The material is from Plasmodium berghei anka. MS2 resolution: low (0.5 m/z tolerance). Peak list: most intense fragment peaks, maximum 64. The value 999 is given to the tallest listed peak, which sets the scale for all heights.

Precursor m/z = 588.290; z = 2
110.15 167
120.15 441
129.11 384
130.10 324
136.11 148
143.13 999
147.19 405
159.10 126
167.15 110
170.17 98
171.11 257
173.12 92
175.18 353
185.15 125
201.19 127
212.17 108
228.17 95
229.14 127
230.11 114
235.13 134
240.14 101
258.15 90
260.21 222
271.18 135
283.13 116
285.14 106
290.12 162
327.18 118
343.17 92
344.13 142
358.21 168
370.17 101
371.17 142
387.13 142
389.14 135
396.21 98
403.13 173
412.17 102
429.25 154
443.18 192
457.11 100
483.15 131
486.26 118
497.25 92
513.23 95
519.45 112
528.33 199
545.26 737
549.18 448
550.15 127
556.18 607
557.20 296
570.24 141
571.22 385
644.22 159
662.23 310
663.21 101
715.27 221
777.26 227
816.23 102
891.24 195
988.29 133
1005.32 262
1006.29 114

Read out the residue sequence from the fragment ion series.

A neutral mass of 1174.565 Da follows from the precursor at m/z 588.290 with charge 2+.

y series, read from the C-terminus, beginning at water plus a proton (19.018):
y1 147.19: +128.17 = K/Q
y2 260.21: +113.02 = L/I
y3 389.14: +128.93 = E
y4 549.18: +160.04 = C(+57.02)
y5 662.23: +113.05 = L/I
y6 777.26: +115.03 = D
y7 891.24: +113.98 = N
y8 1005.32: +114.08 = N
Mass difference, last y ion to MH+: 170.25 = a gap consistent with A + V, or G + L/I

b ladder as read from the N-terminus, with a proton (1.007) as the base:
b2 171.11: +170.10 = a gap consistent with A + V, or G + L/I
b3 285.14: +114.03 = N

Sequence with mass gaps: <170.10>NNDLC(+57.02)EL(K/Q). L = Leu or Ile.

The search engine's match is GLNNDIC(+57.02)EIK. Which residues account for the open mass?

The gap of 170.10 is GL, calculated 170.106.
Calculated mass 1174.565 Da; observed 1174.565 Da.

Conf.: 99%
Peak identities: 129.11 y1-H2O; 143.13 a2; 147.19 y1; 171.11 b2; 260.21 y2; 285.14 b3; 371.17 a4 or y3-H2O; 389.14 y3; 549.18 y4; 550.15 y4 isotope; 644.22 y5-H2O; 662.23 y5; 663.21 y5 isotope; 777.26 y6; 891.24 y7; 1005.32 y8; 1006.29 y8 isotope